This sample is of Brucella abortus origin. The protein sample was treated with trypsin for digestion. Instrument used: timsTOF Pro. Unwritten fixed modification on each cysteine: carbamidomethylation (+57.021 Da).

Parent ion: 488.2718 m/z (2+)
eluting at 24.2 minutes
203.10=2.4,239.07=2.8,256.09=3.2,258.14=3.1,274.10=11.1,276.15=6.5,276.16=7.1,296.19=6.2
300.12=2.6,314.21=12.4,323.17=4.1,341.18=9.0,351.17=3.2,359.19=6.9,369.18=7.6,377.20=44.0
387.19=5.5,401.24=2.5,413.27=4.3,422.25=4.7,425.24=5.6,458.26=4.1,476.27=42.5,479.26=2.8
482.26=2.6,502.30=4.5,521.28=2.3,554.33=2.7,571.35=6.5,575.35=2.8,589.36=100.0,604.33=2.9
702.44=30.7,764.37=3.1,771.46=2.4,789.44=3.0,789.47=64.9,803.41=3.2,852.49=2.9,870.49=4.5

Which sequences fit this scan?
DASILVTEK - very high, 99%

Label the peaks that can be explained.
* 274.10 = b3
* 276.15 = y2
* 314.21 = internal SIL
* 359.19 = y3-H2O
* 369.18 = b4-H2O
* 377.20 = y3
* 387.19 = b4
* 413.27 = internal SILV
* 422.25 = y8-NH3²⁺
* 458.26 = y4-H2O
* 476.27 = y4
* 479.26 = parent-H2O²⁺
* 482.26 = b5-H2O
* 571.35 = y5-H2O
* 589.36 = y5
* 702.44 = y6
* 771.46 = y7-H2O
* 789.47 = y7

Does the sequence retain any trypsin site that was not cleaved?
No site was missed.

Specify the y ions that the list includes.
y2, y3, y4, y5, y6 and y7.

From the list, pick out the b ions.
b3 and b4.